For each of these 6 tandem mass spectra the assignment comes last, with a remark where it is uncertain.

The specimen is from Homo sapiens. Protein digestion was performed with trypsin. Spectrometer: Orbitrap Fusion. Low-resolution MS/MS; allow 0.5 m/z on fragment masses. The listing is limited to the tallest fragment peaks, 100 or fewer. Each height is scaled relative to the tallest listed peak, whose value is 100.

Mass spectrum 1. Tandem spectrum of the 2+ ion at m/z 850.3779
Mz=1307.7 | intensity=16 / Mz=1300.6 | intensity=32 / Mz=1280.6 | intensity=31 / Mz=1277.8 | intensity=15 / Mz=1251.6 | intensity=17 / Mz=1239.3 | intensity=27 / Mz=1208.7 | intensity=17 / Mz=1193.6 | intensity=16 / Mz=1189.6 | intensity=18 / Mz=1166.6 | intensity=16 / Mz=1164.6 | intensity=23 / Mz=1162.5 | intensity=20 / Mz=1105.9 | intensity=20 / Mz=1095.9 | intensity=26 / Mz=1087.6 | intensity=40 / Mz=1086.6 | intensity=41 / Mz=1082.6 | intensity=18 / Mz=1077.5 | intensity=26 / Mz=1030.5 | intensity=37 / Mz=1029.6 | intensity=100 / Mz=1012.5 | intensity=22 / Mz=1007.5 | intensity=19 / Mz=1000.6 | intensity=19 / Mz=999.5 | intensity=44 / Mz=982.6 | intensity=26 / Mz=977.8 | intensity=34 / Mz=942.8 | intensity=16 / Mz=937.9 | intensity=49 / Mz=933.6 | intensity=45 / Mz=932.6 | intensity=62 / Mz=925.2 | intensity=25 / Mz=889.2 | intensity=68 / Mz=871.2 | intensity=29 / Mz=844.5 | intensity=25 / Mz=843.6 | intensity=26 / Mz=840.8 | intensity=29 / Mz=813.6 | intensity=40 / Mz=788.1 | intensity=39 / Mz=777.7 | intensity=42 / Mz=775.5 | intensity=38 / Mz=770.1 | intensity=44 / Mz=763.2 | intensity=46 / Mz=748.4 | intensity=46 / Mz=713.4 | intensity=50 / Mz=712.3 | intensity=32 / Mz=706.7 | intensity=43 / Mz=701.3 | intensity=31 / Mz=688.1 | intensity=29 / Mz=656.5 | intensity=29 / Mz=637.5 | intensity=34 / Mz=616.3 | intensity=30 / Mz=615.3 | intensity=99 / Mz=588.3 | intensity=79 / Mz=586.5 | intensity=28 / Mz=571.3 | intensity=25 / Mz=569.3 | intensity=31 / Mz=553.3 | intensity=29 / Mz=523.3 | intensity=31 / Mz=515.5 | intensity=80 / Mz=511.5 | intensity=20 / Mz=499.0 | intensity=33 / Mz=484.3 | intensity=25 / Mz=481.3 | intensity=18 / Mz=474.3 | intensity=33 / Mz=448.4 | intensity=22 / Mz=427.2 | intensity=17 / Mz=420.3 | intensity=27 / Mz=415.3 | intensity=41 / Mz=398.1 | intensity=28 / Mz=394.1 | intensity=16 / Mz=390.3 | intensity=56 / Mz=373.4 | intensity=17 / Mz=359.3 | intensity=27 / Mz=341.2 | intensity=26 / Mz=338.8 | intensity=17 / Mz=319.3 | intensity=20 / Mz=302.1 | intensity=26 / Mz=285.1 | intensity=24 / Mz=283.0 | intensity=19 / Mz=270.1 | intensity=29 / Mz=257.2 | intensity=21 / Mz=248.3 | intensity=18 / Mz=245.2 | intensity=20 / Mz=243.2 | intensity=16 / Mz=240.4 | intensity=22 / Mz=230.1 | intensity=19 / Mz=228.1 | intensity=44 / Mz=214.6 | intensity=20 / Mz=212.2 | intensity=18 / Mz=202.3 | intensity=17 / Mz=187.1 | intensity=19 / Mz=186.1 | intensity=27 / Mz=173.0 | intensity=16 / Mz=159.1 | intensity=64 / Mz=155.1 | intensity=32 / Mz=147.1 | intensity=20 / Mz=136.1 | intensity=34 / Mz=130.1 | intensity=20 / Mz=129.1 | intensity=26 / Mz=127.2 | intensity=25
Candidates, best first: {"KGAYGALMDEEDEGSK": 0.90}
Calculated mass: 1698.7407 Da
Share of listed intensity explained: 6%
Assignments:
y1-H2O 129.1
Y immonium 136.1
y1 147.1
b2 186.1
b3 257.2
y4 or b4 420.3
y12 1280.6

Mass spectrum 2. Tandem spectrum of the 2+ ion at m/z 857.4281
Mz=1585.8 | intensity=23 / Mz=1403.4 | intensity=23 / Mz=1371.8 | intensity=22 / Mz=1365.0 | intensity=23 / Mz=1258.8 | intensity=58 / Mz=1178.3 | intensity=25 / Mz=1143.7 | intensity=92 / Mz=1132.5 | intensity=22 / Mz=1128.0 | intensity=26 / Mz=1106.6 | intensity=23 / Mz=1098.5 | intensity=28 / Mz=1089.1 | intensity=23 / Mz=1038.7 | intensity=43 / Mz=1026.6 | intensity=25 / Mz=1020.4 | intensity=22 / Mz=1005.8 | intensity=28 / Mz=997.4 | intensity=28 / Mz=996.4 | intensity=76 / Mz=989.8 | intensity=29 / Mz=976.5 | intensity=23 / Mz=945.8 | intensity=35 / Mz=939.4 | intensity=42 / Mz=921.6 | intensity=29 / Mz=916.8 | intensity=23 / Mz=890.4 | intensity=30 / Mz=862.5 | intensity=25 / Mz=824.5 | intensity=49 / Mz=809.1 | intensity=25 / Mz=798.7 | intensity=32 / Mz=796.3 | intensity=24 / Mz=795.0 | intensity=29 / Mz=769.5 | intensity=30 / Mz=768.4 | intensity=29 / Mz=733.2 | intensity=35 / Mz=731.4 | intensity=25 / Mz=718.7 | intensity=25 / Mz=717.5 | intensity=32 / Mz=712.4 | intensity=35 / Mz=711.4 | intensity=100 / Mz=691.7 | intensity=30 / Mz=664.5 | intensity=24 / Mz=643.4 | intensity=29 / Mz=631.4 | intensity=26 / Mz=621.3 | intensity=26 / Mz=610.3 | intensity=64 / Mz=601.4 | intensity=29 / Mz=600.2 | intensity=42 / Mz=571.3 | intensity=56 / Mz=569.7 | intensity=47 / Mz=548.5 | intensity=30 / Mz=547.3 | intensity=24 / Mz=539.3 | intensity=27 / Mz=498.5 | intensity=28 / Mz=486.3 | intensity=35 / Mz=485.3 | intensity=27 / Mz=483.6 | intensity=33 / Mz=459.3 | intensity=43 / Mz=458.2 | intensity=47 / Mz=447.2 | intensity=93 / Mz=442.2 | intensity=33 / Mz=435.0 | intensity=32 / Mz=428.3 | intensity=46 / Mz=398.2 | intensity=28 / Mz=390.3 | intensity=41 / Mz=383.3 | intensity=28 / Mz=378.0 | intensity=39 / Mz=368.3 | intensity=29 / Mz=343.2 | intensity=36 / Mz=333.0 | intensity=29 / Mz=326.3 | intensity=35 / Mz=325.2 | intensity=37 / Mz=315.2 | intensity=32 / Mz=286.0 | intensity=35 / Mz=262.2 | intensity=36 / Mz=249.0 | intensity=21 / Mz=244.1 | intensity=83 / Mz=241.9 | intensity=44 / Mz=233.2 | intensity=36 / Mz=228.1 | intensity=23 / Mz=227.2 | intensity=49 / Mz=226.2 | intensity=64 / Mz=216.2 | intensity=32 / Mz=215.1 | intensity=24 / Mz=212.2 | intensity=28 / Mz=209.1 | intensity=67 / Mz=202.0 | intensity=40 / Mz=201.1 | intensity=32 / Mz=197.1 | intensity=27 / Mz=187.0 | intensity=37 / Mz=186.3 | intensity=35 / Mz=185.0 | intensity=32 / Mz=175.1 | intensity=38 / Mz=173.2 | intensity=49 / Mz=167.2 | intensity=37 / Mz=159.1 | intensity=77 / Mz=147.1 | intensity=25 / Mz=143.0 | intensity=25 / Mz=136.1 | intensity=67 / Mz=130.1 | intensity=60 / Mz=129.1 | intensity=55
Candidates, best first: {"KDVLDFGDLTYGGWK": 0.99}
Calculated mass: 1712.8410 Da
Share of listed intensity explained: 38%
Assignments:
y1-H2O 129.1
Y immonium 136.1
y1 147.1
W immonium 159.1
a2 216.2
b2-H2O 226.2
b2 244.1
a3 or y2-H2O 315.2
b3-H2O 325.2
b3 343.2
y3 390.3
a4 428.3
y4 447.2
b5 571.3
y5 610.3
y6 711.4
y6+i 712.4
y7 824.5
b8 890.4
y8-H2O 921.6
y8 939.4
y9 996.4
y9+i 997.4
y10 1143.7
y11 1258.8
y12 1371.8
y14 1585.8

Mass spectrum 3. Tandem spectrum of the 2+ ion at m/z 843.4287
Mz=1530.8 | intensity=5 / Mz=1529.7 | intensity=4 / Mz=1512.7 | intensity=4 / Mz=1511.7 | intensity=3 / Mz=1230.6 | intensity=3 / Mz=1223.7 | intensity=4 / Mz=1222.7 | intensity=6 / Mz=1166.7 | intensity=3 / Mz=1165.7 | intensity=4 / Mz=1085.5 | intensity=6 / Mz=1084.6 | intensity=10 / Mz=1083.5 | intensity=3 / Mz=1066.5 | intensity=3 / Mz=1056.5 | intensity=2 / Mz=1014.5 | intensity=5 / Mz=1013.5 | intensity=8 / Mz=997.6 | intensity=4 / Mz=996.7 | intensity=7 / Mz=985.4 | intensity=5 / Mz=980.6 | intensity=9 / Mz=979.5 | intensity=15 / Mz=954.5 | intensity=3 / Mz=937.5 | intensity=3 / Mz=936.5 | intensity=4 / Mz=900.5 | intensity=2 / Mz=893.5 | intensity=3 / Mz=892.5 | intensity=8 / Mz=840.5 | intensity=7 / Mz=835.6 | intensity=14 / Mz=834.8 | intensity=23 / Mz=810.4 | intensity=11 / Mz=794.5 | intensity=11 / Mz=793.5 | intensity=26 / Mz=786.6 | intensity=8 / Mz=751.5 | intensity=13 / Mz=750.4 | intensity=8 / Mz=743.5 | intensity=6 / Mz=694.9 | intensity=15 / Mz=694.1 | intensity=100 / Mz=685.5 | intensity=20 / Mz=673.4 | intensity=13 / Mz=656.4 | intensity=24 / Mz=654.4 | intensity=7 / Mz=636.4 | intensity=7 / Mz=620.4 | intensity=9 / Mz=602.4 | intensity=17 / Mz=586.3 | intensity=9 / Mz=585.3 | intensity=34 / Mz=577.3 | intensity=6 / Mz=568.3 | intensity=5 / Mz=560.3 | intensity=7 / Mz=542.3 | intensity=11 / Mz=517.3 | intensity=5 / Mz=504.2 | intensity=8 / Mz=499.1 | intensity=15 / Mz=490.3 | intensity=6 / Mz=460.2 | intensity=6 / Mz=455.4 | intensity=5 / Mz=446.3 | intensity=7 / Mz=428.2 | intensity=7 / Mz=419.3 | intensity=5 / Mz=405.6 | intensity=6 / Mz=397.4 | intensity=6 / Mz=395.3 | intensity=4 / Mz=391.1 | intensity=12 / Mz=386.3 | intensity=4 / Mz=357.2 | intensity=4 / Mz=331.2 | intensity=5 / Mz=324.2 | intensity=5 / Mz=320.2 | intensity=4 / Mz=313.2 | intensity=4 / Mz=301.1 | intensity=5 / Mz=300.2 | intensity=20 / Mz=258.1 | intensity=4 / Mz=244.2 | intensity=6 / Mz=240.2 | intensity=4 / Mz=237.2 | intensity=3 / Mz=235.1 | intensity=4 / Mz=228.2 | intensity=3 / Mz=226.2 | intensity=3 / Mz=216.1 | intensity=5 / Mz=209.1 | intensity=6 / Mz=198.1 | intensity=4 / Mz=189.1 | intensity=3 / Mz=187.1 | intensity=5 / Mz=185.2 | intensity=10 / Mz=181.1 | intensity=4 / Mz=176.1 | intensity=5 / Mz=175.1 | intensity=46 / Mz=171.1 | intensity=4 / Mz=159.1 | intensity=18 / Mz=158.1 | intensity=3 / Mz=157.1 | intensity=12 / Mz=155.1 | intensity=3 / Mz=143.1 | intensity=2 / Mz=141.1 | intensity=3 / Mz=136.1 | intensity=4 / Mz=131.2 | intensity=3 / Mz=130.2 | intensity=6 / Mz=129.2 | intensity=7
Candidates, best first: {"IADFGWSVHAPSSRR": 0.99}
Calculated mass: 1684.8434 Da
Share of listed intensity explained: 59%
Assignments:
y1-H2O or a2 157.1
W immonium 159.1
y1 175.1
b2 185.2
b3 300.2
y2-H2O 313.2
y2 331.2
a4 419.3
y8²⁺ 455.4
y9²⁺ 499.1
b5 504.2
y5-NH3 585.3
y5-NH3+i 586.3
y5 602.4
y11²⁺ 620.4
y6-NH3 656.4
y6 673.4
y12²⁺ 694.1
y13²⁺ 751.5
y7-NH3 793.5
y7-NH3+i 794.5
y7 810.4
y8-NH3 892.5
y8-NH3+i 893.5
y9-NH3 979.5
y9-NH3+i 980.6
b9 1013.5
b9+i 1014.5
a10 1056.5
b10-H2O 1066.5
b10 1084.6
b10+i 1085.5
y10-NH3 1165.7
y10-NH3+i 1166.7
y11-NH3 1222.7
y11-NH3+i 1223.7
b14 1511.7
b14+i 1512.7

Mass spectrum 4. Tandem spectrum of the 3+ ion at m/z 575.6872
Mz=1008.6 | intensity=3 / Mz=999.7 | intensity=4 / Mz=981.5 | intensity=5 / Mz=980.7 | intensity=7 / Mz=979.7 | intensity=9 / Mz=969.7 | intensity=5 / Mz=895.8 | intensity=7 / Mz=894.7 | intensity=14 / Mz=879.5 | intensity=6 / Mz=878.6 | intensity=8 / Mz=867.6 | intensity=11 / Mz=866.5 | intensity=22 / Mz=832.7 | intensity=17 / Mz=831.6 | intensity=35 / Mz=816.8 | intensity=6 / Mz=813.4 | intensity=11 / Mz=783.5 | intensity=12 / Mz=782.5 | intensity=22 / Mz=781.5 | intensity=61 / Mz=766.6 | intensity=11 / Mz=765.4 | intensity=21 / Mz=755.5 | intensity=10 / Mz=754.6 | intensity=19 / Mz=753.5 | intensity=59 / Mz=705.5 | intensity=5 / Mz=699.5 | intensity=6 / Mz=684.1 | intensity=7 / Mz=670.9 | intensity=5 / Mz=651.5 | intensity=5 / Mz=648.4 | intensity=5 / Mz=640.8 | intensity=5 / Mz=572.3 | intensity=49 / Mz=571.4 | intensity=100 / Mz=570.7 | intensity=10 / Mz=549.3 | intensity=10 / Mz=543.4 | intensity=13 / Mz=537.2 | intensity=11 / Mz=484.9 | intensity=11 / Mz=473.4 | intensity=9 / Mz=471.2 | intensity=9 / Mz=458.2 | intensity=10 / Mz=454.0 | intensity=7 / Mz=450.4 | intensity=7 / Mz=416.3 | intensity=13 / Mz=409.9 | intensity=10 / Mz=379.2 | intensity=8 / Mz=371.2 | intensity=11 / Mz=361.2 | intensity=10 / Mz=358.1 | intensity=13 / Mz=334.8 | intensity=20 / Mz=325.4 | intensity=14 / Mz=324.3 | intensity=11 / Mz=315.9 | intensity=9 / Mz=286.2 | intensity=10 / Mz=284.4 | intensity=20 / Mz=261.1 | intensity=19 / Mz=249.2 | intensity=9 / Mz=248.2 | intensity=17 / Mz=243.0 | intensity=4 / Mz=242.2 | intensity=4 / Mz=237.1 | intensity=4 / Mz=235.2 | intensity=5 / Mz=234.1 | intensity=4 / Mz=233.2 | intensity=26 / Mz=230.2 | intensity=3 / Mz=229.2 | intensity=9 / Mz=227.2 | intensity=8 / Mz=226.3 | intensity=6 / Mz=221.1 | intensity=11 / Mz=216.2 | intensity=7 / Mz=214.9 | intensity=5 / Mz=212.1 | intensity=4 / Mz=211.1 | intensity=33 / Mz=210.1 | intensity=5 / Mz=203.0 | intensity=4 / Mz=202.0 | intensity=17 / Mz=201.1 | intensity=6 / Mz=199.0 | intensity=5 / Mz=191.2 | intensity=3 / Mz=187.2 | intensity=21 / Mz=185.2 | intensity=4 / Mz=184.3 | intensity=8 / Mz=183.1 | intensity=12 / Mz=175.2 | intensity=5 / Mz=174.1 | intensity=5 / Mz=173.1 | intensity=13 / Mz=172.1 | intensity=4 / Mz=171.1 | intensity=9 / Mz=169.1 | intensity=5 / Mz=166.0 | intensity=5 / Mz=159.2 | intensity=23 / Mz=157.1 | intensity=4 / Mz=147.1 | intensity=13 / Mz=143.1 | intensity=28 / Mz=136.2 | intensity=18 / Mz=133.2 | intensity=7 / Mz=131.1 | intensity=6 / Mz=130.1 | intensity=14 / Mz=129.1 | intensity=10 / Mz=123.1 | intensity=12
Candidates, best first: {"RFPVAPLIPYPLITK": 0.95}
Calculated mass: 1724.0389 Da
Share of listed intensity explained: 31%
Assignments:
a1 or y1-H2O 129.1
y1-NH3 130.1
Y immonium 136.2
y1 147.1
b3²⁺ 201.1
y2 248.2
b6²⁺ 334.8
y3 361.2
y7²⁺ 416.3
a5 543.4
y5 or b5 571.4
b7 781.5
b7+i 782.5
y7 831.6
y7+i 832.7
b8 894.7
b8+i 895.8

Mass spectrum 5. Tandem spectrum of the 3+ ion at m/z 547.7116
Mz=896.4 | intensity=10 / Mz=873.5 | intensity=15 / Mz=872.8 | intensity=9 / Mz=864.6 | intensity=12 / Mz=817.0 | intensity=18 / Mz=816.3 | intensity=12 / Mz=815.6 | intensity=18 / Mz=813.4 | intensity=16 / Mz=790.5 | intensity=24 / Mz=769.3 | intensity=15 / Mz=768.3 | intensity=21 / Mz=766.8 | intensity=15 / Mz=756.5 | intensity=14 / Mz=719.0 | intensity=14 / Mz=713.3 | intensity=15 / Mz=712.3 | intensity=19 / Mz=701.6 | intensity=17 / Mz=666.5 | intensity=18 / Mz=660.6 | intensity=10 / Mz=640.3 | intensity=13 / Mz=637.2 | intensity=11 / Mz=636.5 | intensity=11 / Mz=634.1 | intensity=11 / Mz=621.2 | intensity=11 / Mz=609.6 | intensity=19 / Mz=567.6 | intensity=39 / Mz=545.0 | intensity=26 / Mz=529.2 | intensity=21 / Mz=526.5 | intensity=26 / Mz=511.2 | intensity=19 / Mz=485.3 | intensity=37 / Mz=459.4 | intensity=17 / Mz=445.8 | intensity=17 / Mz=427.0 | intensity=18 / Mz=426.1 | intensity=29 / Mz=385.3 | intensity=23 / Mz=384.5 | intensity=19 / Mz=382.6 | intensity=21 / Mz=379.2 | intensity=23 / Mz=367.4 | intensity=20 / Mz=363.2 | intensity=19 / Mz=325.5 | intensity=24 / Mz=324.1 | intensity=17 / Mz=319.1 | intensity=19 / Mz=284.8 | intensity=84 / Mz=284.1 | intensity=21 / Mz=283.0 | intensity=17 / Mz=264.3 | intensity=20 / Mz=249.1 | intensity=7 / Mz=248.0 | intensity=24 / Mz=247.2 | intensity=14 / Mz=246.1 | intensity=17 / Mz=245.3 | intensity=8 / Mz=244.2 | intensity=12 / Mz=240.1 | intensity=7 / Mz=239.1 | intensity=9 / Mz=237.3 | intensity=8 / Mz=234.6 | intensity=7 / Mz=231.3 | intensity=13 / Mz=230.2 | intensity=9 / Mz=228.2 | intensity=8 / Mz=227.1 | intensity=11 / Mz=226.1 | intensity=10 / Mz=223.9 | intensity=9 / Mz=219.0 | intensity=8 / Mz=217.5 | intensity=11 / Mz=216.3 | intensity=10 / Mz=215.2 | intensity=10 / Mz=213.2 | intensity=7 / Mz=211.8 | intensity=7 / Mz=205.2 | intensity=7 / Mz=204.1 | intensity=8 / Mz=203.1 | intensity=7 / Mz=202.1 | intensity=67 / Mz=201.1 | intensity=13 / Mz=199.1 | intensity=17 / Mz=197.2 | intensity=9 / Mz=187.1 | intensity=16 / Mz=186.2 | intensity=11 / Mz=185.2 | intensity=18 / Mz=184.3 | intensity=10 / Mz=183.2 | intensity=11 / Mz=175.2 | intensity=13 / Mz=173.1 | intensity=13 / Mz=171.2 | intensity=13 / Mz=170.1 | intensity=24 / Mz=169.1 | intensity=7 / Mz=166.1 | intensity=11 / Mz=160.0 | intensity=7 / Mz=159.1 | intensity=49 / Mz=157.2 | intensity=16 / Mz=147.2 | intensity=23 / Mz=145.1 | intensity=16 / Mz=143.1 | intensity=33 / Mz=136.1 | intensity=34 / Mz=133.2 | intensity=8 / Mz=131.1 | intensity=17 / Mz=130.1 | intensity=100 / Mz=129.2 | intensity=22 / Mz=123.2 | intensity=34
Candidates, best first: unidentified

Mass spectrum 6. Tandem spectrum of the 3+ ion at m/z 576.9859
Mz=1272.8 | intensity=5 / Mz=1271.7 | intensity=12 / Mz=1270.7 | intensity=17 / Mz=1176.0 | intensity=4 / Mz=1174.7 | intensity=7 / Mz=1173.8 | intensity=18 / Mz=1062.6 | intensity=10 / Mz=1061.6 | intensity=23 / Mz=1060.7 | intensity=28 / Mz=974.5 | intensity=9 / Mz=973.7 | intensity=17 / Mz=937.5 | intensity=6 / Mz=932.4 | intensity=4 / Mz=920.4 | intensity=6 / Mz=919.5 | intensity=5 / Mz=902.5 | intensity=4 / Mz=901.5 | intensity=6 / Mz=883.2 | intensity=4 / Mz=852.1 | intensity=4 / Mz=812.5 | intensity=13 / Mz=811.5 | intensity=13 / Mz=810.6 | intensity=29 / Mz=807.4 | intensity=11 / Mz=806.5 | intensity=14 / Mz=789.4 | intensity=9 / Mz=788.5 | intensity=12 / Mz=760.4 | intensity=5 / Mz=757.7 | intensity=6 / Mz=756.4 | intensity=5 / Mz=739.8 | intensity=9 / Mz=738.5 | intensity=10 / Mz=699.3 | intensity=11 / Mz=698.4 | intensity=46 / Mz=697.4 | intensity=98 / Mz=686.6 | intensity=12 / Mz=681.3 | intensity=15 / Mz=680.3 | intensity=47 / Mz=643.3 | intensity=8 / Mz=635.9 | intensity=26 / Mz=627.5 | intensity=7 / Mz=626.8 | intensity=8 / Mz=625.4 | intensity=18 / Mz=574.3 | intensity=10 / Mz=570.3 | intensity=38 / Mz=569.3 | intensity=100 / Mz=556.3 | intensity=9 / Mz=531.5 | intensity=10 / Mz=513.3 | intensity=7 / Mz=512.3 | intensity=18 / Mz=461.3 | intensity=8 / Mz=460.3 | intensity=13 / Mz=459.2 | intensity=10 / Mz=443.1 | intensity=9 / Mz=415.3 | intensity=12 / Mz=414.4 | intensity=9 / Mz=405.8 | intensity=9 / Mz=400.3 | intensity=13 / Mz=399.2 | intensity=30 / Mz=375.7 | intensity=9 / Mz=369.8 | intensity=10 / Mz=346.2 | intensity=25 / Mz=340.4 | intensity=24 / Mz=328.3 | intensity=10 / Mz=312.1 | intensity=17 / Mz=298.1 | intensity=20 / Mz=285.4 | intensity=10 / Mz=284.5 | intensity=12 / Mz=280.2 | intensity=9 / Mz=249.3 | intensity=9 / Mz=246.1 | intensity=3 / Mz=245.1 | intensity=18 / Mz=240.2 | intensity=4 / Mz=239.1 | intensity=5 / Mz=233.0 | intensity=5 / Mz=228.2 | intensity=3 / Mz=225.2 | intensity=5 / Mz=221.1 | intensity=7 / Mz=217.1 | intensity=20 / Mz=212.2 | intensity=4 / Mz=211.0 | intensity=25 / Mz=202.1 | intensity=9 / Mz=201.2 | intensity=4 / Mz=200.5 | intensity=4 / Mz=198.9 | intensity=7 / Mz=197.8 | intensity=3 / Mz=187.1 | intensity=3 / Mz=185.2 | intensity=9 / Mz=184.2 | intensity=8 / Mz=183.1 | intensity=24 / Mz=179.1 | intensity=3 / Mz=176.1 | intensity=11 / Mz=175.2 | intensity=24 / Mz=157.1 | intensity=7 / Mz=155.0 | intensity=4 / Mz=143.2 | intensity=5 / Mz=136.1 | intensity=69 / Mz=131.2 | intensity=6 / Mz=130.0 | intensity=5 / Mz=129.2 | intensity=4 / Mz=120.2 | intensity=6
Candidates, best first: {"LPFTPLSYIQGLSHR": 0.99}
Calculated mass: 1727.9359 Da
Share of listed intensity explained: 60%
Assignments:
F immonium 120.2
Y immonium 136.1
y1 175.2
a2 183.1
b2 211.0
y2 312.1
b7-H2O²⁺ 369.8
y3 399.2
y7²⁺ 405.8
b4 459.2
b8²⁺ 460.3
y4 512.3
y4+i 513.3
b5 556.3
y5 569.3
y5+i 570.3
y11²⁺ 635.9
y6-NH3 680.3
y6-NH3+i 681.3
y12²⁺ 686.6
y6 697.4
y6+i 698.4
b7 756.4
y7 810.6
y7+i 811.5
b8-H2O 901.5
b8 919.5
y8 973.7
y8+i 974.5
y9 1060.7
y9+i 1061.6
y10 1173.8
y10+i 1174.7
y11 1270.7
y11+i 1271.7